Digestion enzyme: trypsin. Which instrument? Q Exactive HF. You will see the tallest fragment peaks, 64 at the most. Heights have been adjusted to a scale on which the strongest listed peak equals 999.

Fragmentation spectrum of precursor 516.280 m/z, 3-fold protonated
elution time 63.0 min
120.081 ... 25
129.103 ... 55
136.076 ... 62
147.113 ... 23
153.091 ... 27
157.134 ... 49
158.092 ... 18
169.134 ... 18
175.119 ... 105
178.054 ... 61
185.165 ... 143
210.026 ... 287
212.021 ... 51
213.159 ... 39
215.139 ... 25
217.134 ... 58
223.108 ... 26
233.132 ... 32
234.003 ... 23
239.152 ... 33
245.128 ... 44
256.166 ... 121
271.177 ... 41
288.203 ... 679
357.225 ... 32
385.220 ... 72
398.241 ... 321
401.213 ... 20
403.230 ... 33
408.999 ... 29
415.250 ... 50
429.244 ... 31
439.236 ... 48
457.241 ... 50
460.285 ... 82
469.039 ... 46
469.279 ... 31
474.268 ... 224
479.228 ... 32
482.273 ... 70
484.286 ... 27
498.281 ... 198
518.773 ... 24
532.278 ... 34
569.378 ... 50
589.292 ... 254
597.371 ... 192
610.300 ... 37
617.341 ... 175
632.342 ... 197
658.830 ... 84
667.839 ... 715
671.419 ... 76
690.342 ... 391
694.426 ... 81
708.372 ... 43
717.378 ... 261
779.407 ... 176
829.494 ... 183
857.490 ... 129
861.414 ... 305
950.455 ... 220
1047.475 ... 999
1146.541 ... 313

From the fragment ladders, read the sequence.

The precursor at m/z 516.280 with charge 3+ has a neutral mass of 1545.818 Da.

y ladder, starting at 19.018 for water plus a proton, read from the C-terminus:
y1 175.119: +156.101 = R
y2 288.203: +113.084 = L/I
y3 403.230: +115.027 = D
y4 474.268: +71.038 = A
y5 589.292: +115.024 = D
y6 690.342: +101.050 = T
y8 950.455: +260.113 = a gap that may be L/I + M(+15.99), or P + Y (this step gives no order)
Delta (MH+ - last y): 596.37 = a gap (residues unknown)

b ladder as read from the N-terminus, with a proton (1.007) as the base:
b2 213.159: +212.152 = a gap that may be L/I + V (this step gives no order)
b? 597.371: +384.212 = a gap (residues unknown)
b? 694.426: +97.055 = P
b? 857.490: +163.064 = Y

Reading, N- to C-terminus: (212.152 Da)(384.212 Da)PYTDADLR (unresolved stretches are given as masses). L stands for leucine or isoleucine, which have the same mass.

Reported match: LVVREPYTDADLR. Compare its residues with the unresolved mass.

212.152: LV, 212.152 by calculation
384.212: VRE, 384.212 by calculation
Whole peptide: calculated 1545.815 Da, measured 1545.818.

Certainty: 99%
Peak assignments: 136.08 = imm. Y, 158.09 = y(1)-NH3, 175.12 = y(1), 185.17 = a(2), 213.16 = b(2), 271.18 = y(2)-NH3, 288.20 = y(2), 385.22 = y(3)-H2O, 403.23 = y(3), 429.24 = b(7)++, 457.24 = y(4)-NH3, 474.27 = y(4), 482.27 = int(VREP), 484.29 = int(VVRE), 569.38 = a(5), 589.29 = y(5), 597.37 = b(5), 658.83 = y(11)-H2O++, 667.84 = y(11)++, 690.34 = y(6), 694.43 = b(6), 708.37 = y(12)-H2O++, 717.38 = y(12)++, 829.49 = a(7), 857.49 = b(7), 950.46 = y(8)
Probable second peptide in the scan: GVPFYAPPGK/2 at m/z 516.78, with 147.11 = y(1), 398.24 = y(4), 469.28 = y(5), 632.34 = y(6), 779.41 = y(7)